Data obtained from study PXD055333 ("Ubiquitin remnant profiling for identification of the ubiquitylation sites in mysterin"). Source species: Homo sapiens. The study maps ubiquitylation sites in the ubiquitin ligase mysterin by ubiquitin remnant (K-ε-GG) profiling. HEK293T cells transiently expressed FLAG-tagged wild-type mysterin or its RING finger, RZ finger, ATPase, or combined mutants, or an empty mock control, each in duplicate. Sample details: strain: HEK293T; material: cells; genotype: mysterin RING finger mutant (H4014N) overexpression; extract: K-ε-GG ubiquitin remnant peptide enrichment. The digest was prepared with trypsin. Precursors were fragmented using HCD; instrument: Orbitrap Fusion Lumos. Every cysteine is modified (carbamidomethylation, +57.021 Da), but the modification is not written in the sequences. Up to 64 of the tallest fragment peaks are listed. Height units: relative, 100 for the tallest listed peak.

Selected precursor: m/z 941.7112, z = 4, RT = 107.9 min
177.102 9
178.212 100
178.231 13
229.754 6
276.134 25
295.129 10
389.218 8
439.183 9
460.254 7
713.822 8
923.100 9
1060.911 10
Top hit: FQIATVTEK[GG]GVEIEGPLSTETNWDIAHMISGFE
Confidence: 0.60
Neutral mass: 3762.816 Da
Assignments:
276.134: b2
295.129: y2
439.183: y4
389.218: b3
460.254: b4